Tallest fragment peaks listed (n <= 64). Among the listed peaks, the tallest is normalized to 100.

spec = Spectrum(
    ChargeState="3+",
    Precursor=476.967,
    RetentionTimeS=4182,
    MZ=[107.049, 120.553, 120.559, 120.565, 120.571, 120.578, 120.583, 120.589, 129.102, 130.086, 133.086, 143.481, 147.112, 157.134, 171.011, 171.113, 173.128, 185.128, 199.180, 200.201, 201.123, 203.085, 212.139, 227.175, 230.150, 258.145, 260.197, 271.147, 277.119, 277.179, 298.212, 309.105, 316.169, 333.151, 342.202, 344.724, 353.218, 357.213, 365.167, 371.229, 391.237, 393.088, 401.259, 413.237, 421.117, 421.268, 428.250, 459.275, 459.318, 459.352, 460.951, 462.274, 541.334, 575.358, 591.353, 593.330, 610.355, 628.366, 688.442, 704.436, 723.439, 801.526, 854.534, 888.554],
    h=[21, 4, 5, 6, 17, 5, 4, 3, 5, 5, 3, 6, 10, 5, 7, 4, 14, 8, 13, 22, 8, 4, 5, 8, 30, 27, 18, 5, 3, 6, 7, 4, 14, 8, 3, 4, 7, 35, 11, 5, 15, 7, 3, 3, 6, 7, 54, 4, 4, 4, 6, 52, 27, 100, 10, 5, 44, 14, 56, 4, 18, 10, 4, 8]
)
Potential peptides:
- (cam)-SLVALSLILAMLK [0.75]
Measured neutral mass: 1427.879 Da
Peaks accounted for:
129.10 y1-H2O
130.09 y1-NH3
147.11 y1
157.13 int. AL-CO
171.11 int. VA
173.13 int. LS-CO
185.13 int. AL
199.18 int. LI-CO
201.12 int. LS
203.09 int. AM
227.18 int. LI
230.15 a2
258.15 b2
260.20 y2
298.21 int. ILA
316.17 int. LAM
344.72 y6++
357.21 b3
371.23 int. VALS
391.24 y3
428.25 b4
462.27 y4
541.33 b5
575.36 y5
610.36 b6-H2O
628.37 b6
688.44 y6
723.44 b7-H2O
801.53 y7
854.53 b8
888.55 y8

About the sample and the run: Source organism: Caenorhabditis elegans. The sample: treatment: BS3 cross-linking; dose: 0.5 mM BS3; extract: in-gel trypsin digest of cross-linked bands. Enzyme: trypsin. What were the spectra measured on? Orbitrap Ascend.